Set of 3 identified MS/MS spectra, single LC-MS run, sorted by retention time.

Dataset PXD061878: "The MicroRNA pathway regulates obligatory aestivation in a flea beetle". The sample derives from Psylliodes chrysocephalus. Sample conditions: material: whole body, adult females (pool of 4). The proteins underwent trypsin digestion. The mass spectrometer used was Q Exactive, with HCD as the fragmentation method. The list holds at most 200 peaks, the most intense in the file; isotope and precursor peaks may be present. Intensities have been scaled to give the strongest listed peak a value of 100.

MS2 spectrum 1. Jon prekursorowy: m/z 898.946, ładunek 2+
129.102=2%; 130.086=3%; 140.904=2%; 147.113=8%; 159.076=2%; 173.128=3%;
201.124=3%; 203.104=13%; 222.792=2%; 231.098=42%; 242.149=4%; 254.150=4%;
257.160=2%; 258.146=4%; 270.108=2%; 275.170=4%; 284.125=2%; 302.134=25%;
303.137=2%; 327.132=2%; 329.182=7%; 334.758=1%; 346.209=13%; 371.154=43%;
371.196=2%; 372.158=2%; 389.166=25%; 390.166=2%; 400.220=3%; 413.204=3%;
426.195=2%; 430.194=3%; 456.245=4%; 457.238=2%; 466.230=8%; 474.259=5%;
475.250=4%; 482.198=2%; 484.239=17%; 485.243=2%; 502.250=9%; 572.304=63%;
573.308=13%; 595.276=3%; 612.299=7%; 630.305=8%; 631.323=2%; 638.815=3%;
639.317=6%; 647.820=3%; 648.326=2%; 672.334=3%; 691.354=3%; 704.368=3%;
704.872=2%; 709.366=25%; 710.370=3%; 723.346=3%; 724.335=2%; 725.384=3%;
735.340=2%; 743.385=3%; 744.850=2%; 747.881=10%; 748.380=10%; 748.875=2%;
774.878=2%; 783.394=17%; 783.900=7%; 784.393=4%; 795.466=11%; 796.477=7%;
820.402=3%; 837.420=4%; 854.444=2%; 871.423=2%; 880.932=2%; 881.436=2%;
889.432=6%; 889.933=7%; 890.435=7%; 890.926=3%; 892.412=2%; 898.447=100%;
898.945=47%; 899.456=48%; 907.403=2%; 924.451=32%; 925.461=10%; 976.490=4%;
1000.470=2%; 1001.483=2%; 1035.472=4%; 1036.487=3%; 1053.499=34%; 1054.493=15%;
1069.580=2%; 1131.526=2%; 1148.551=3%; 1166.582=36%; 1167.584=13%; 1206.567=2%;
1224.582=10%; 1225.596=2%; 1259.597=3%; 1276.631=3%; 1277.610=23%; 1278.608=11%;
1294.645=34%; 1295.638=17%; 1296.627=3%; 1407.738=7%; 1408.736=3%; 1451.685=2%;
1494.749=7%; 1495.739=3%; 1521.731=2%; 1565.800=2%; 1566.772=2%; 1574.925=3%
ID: TEASIQLESQHPEAQK at M+1 (99%)
PTMs: none
Formula: C75H122N22O29
Matched intensity: 85%
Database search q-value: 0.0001
Residues whose order the peaks leave open: T1-E2
What each peak is: 147.113 y1 +K, 275.170 y2 +Q, 346.209 y3 +A, 475.250 y4 +E, 572.304 y5 +P, 709.366 y6 +H, 837.420 y7 +Q, 924.451 y8 +S, 1053.499 y9 +E, 1166.582 y10 +L, 1294.645 y11 +Q, 647.820 y11(2+), 1407.738 y12 +I, 704.368 y12(2+), 1494.749 y13 +S, 747.881 y13(2+), 1565.800 y14 +A, 783.394 y14(2+), 231.098 b2 +TE, 302.134 b3 +A, 389.166 b4 +S, 502.250 b5 +I, 630.305 b6 +Q, 743.385 b7 +L, 1224.582 b11, 1521.731 b14 +PEA, 129.102 y1-H2O, 130.086 y1-NH3, 257.160 y2-H2O, 258.146 y2-NH3, 329.182 y3-NH3, 457.238 y4-H2O, 691.354 y6-H2O, 820.402 y7-NH3, 1035.472 y9-H2O, 1148.551 y10-H2O, 1276.631 y11-H2O, 1277.610 y11-NH3, 638.815 y11-H2O(2+), 639.317 y11-NH3(2+), 774.878 y14-NH3(2+), 284.125 b3-H2O, 371.154 b4-H2O, 484.239 b5-H2O, 612.299 b6-H2O, 725.384 b7-H2O, 1206.567 b11-H2O, 203.104 a2, 474.259 a5, 889.432 precursor-H2O(2+), 898.447 precursor(2+), 159.076 AS internal, 173.128 SI-CO internal, 201.124 SI internal, 242.149 IQ internal, 400.220 ASIQ internal, 426.195 PEAQ internal, 482.198 ESQH internal, 303.137 b3+i, 372.158 b4-H2O+i, 390.166 b4+i, 485.243 b5-H2O+i, 573.308 y5+i, 648.326 y11(2+)+i, 704.872 y12(2+)+i, 710.370 y6+i, 748.380 y13(2+)+i, 748.875 y13(2+)+2i, 783.900 y14(2+)+i, 889.933 precursor-H2O(2+)+i, 890.435 precursor-H2O(2+)+2i, 898.945 precursor(2+)+i, 925.461 y8+i, 1054.493 y9+i, 1167.584 y10+i, 1225.596 b11+i, 1278.608 y11-NH3+i, 1295.638 y11+i, 1408.736 y12+i, 1495.739 y13+i

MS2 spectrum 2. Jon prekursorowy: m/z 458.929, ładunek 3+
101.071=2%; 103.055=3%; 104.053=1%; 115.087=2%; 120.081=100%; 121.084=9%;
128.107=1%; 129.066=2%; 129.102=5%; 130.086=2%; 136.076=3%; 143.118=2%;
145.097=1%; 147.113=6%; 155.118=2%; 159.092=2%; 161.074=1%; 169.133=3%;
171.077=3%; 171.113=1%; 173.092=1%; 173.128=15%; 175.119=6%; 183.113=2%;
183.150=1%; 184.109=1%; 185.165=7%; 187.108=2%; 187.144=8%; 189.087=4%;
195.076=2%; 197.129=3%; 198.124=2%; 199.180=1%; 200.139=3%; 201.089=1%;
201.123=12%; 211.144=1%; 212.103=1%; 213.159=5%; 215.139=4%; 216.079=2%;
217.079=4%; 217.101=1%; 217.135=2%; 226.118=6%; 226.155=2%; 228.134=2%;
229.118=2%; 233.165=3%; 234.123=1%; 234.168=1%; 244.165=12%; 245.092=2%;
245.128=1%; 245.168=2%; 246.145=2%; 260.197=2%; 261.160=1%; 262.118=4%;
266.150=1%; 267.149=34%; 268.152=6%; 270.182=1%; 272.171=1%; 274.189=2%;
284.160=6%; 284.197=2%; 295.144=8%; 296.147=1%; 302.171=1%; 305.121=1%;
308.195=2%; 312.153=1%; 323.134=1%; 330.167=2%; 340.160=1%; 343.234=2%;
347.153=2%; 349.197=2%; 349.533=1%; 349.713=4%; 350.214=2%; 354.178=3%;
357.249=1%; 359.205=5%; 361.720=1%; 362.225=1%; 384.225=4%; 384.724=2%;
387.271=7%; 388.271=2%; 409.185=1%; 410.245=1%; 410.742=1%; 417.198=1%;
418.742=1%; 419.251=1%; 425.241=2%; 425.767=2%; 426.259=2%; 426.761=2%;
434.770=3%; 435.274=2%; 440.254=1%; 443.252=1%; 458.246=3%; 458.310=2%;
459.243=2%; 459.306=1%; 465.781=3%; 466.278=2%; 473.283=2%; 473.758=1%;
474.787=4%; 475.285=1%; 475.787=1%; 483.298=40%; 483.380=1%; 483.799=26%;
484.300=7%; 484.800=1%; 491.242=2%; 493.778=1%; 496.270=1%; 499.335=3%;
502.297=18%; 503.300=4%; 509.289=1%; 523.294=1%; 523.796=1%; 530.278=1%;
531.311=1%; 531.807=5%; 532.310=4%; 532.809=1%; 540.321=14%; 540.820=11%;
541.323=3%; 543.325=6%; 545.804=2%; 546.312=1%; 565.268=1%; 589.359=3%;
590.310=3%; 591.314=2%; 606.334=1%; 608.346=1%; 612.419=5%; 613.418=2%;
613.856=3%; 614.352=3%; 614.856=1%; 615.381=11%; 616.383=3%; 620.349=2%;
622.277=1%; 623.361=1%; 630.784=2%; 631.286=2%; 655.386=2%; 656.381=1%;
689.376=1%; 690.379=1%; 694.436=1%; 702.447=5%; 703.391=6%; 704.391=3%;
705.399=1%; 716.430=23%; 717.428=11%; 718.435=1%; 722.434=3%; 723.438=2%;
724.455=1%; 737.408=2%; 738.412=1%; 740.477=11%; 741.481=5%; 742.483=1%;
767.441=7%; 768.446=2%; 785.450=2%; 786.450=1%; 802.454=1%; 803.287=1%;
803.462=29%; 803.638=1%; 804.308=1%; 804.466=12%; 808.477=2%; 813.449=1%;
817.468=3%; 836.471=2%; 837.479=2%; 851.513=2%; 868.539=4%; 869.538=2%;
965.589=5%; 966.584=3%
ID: FFNPQQLRVPK at M+1 (99%)
PTMs: none
Formula: C65H100N18O15
Matched intensity: 51%
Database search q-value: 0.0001
Residues whose order the peaks leave open: none
What each peak is: 147.113 y1 +K, 244.165 y2 +P, 343.234 y3 +V, 499.335 y4 +R, 612.419 y5 +L, 740.477 y6 +Q, 868.539 y7 +Q, 434.770 y7(2+), 965.589 y8 +P, 483.298 y8(2+), 540.321 y9(2+) +N, 613.856 y10(2+) +F, 295.144 b2 +FF, 409.185 b3 +N, 129.102 y1-H2O, 130.086 y1-NH3, 226.155 y2-H2O, 362.225 y6-NH3(2+), 851.513 y7-NH3, 426.259 y7-NH3(2+), 474.787 y8-NH3(2+), 531.807 y9-NH3(2+), 267.149 a2, 169.133 VP-CO internal, 184.109 NP-CO internal, 197.129 VP internal, 198.124 PQ-CO internal, 212.103 NP internal, 226.118 PQ internal, 234.123 FN-CO internal, 262.118 FN internal, 340.160 NPQ internal, 354.178 PQQ internal, 623.361 PQQLR internal, 722.434 PQQLRV internal, 101.071 imm. Q, 120.081 imm. F, 121.084 imm. F+i, 245.168 y2+i, 268.152 a2+i, 296.147 b2+i, 426.761 y7-NH3(2+)+i, 435.274 y7(2+)+i, 475.285 y8-NH3(2+)+i, 475.787 y8-NH3(2+)+2i, 483.799 y8(2+)+i, 484.300 y8(2+)+2i, 484.800 y8(2+)+3i, 532.310 y9-NH3(2+)+i, 532.809 y9-NH3(2+)+2i, 540.820 y9(2+)+i, 541.323 y9(2+)+2i, 613.418 y5+i, 614.352 y10(2+)+i, 614.856 y10(2+)+2i, 723.438 PQQLRV internal+i, 741.481 y6+i, 742.483 y6+2i, 869.538 y7+i, 966.584 y8+i

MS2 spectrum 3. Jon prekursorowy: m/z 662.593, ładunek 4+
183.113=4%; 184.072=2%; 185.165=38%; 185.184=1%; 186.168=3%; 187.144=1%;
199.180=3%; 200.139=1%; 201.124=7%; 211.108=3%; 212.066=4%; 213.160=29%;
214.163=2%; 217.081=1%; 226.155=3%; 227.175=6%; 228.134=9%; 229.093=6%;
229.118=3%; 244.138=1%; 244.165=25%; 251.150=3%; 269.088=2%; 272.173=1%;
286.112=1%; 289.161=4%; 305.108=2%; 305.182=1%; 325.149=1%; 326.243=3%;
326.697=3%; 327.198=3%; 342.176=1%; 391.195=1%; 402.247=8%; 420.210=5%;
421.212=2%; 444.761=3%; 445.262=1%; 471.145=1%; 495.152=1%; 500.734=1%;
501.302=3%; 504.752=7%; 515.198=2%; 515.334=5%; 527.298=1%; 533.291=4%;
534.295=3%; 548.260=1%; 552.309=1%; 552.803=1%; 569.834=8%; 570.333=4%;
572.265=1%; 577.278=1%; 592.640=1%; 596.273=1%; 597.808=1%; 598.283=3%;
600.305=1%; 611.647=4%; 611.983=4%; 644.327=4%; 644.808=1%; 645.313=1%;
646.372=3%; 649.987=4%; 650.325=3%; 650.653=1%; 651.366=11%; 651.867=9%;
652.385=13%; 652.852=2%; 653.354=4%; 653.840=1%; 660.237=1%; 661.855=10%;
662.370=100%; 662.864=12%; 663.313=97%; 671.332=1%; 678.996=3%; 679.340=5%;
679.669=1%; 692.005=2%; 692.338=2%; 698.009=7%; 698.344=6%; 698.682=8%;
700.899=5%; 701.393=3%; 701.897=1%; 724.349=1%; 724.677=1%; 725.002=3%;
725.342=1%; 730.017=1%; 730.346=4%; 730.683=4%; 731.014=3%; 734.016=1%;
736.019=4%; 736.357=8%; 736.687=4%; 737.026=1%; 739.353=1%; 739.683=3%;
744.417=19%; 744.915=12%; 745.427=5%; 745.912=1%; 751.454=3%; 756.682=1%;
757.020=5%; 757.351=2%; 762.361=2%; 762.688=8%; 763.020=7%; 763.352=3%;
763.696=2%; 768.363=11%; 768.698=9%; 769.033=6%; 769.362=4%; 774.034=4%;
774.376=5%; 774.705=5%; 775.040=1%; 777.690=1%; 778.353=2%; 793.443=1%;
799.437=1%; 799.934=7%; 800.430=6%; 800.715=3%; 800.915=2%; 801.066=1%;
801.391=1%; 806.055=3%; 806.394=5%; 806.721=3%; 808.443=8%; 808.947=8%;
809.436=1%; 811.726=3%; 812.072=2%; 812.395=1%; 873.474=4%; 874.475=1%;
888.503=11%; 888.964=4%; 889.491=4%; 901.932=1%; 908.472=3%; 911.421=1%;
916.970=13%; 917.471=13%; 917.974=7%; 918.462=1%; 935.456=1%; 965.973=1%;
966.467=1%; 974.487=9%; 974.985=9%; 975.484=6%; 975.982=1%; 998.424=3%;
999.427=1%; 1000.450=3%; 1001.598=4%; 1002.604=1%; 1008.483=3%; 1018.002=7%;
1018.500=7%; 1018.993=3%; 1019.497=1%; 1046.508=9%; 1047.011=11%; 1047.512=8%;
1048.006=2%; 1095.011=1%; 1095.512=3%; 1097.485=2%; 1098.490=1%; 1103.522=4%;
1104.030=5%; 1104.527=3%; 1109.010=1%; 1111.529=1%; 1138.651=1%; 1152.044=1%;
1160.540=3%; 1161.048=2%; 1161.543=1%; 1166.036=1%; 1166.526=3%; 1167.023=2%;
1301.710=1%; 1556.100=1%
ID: LVINNGSDGC(cam)QSVYHLHVHILGGR at M+2 (98%)
PTMs: carbamidomethylation on C10
Formula: C114H181N37O34S
Matched intensity: 48%
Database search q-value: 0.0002
Residues whose order the peaks leave open: L1-V2, G22-R24
What each peak is: 289.161 y3 +GGR, 402.247 y4 +L, 515.334 y5 +I, 652.385 y6 +H, 326.697 y6(2+), 751.454 y7 +V, 888.503 y8 +H, 444.761 y8(2+), 1001.598 y9 +L, 501.302 y9(2+), 1138.651 y10 +H, 569.834 y10(2+), 1301.710 y11 +Y, 651.366 y11(2+), 700.899 y12(2+) +V, 744.417 y13(2+) +S, 808.443 y14(2+) +Q, 592.640 y15(3+) +C(cam), 916.970 y16(2+) +G, 611.647 y16(3+), 974.487 y17(2+) +D, 649.987 y17(3+), 1018.002 y18(2+) +S, 678.996 y18(3+), 1046.508 y19(2+) +G, 698.009 y19(3+), 1103.522 y20(2+) +N, 736.019 y20(3+), 1160.540 y21(2+) +N, 774.034 y21(3+), 811.726 y22(3+) +I, 213.160 b2 +LV, 326.243 b3 +I, 799.437 y14-H2O(2+), 799.934 y14-NH3(2+), 908.472 y16-NH3(2+), 965.973 y17-NH3(2+), 1095.011 y20-NH3(2+), 1152.044 y21-NH3(2+), 185.165 a2, 199.180 IL-CO internal, 200.139 IN-CO internal, 227.175 IL internal, 228.134 IN internal, 229.093 NN internal, 251.150 HL internal, 286.112 NNG internal, 342.176 INN internal, 186.168 a2+i, 214.163 b2+i, 327.198 y6(2+)+i, 445.262 y8(2+)+i, 570.333 y10(2+)+i, 611.983 y16(3+)+i, 650.325 y17(3+)+i, 651.867 y11(2+)+i, 698.344 y19(3+)+i, 698.682 y19(3+)+2i, 736.357 y20(3+)+i, 736.687 y20(3+)+2i, 737.026 y20(3+)+3i, 744.915 y13(2+)+i, 774.376 y21(3+)+i, 774.705 y21(3+)+2i, 775.040 y21(3+)+3i, 800.430 y14-NH3(2+)+i, 808.947 y14(2+)+i, 917.471 y16(2+)+i, 917.974 y16(2+)+2i, 966.467 y17-NH3(2+)+i, 974.985 y17(2+)+i, 975.484 y17(2+)+2i, 975.982 y17(2+)+3i, 1002.604 y9+i, 1018.500 y18(2+)+i, 1018.993 y18(2+)+2i, 1019.497 y18(2+)+3i, 1047.011 y19(2+)+i, 1047.512 y19(2+)+2i, 1048.006 y19(2+)+3i, 1095.512 y20-NH3(2+)+i, 1104.030 y20(2+)+i, 1104.527 y20(2+)+2i, 1161.048 y21(2+)+i, 1161.543 y21(2+)+2i